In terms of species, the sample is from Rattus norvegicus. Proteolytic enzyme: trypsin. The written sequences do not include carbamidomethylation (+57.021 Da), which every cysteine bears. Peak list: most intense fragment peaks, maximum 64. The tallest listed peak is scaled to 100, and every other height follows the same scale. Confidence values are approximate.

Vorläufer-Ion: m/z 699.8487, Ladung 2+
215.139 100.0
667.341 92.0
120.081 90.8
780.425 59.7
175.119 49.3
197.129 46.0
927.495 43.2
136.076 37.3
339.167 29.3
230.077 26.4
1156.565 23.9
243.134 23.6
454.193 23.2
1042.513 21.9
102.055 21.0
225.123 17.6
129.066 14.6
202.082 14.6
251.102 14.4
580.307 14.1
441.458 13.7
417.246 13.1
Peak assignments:
- 175.119: y(1) +R
- 417.246: y(3) +LQ[Deamidated]
- 580.307: y(4) +Y
- 667.341: y(5) +S
- 780.425: y(6) +I
- 927.495: y(7) +F
- 1042.513: y(8) +D
- 1156.565: y(9) +N
- 243.134: b(2) +EL
- 225.123: b(2)-18
- 339.167: b(3)-18
- 454.193: b(4)-18
- 102.055: a(1)
- 215.139: a(2)
- 202.082: int. ND-28
- 230.077: int. ND
- 251.102: int. SY
- 120.081: Imm-F
- 136.076: Imm-Y
Assignment: ELNDFISYLQ[Deamidated]R
Certainty: near certain
Mods: deamidation on Q10
Theoretical neutral mass: 1397.6827 Da
Mass error: +0.1 ppm
Explained intensity: 91%
Cleavages seen: 8 of 10
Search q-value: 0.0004
Protein's organism: Rattus norvegicus
Precursor neutral mass: 1397.683 Da